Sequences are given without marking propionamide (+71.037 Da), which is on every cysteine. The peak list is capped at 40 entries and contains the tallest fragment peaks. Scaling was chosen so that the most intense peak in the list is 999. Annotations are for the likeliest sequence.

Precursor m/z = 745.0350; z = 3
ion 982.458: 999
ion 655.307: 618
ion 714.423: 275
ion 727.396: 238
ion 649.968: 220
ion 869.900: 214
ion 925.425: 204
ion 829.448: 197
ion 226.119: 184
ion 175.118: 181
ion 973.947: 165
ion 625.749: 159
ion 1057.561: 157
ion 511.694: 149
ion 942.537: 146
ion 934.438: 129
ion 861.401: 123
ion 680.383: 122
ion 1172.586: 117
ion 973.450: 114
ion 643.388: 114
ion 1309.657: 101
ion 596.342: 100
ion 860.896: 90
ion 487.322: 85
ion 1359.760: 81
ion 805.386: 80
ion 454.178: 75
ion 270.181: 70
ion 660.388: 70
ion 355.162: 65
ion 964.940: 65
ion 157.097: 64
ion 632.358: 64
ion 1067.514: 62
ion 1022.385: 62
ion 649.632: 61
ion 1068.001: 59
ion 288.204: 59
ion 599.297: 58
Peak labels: y1 +R = 175.12, y2 +L = 288.20, y5 +NQL = 643.39, y6 +A = 714.42, y7 +D = 829.45, y8 +L = 942.54, y9 +D = 1057.56, y10 +D = 1172.59, y11 +H = 1309.66, y14++ +NAD = 805.39, y15++ +E = 869.90, y17++ +PQ = 982.46, y17+++ = 655.31, y19++ +GI = 1067.51, b2 +VG = 157.10, b3 +I = 270.18, b18++ = 973.45, y15-H2O++ = 860.90, y15-NH3++ = 861.40, y16-NH3++ = 925.43, y17-NH3++ = 973.95, b18-NH3++ = 964.94, internal PQ = 226.12, internal PQE = 355.16
Rank 1: VGIPQENADHDDLDANQLLR [firm, 99%]
Chemical formula: C93H149N29O35; Intensity explained: 72%; Bonds covered: 14 of 19; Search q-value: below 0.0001

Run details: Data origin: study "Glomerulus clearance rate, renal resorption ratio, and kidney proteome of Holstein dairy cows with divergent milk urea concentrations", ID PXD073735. Source species: Bos taurus. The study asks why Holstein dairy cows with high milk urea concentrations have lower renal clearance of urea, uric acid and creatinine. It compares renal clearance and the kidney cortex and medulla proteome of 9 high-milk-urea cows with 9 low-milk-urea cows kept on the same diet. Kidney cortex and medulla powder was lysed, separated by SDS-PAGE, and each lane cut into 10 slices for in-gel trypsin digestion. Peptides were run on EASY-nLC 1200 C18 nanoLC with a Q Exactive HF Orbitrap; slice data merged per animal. Digestion protease: trypsin. Acquisition was done on Q Exactive HF.